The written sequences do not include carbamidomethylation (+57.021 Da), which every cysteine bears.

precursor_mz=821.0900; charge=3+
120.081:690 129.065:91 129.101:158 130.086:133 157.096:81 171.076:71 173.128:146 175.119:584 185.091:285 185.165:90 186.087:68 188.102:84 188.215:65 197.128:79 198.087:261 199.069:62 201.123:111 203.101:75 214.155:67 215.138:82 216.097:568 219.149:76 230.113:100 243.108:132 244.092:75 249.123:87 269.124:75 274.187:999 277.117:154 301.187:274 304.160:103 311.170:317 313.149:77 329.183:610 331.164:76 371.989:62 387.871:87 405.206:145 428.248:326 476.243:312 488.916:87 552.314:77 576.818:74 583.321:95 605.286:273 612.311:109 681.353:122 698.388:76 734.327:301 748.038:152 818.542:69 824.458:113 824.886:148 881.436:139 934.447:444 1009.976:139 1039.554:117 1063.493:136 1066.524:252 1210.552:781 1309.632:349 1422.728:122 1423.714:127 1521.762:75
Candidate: NTLVAAGAGGQVLVFELSEEATER
Probability: 99%
Chemical formula: C106H173N29O38
Theoretical neutral mass: 2460.2496 Da
Mass error: -0.6 ppm
Intensity explained: 67%
Backbone bonds with an ion: 16 of 23
Precursor neutral mass: 2460.248 Da
Order taken from the database: N1-T2, A5-A8, G9-Q11, L17-S18
Peak identities: 175.119 (y1), 304.160 (y2), 405.206 (y3), 476.243 (y4), 605.286 (y5), 734.327 (y6), 934.447 (y8), 1063.493 (y9), 1210.552 (y10), 1309.632 (y11), 1422.728 (y12), 1521.762 (y13), 216.097 (b2), 329.183 (b3), 428.248 (b4), 698.388 (b8), 1039.554 (b12), 230.113 (y4-NH3(2+)), 198.087 (b2-H2O), 199.069 (b2-NH3), 311.170 (b3-H2O), 552.314 (b6-H2O), 681.353 (b8-NH3), 188.102 (a2), 301.187 (a3), 129.065 (internal AG), 173.128 (internal LS-CO), 186.087 (internal GQ), 197.128 (internal TL-H2O), 201.123 (internal LS), 215.138 (internal TL), 243.108 (internal GGQ), 249.123 (internal FE-CO), 277.117 (internal FE), 120.081 (F immonium)

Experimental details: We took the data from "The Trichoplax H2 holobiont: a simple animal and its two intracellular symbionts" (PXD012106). Derived from Trichoplax sp. H2. Sample conditions: material: whole animals. Proteolysis was carried out with trypsin. Instrument = Q Exactive; fragmentation = HCD.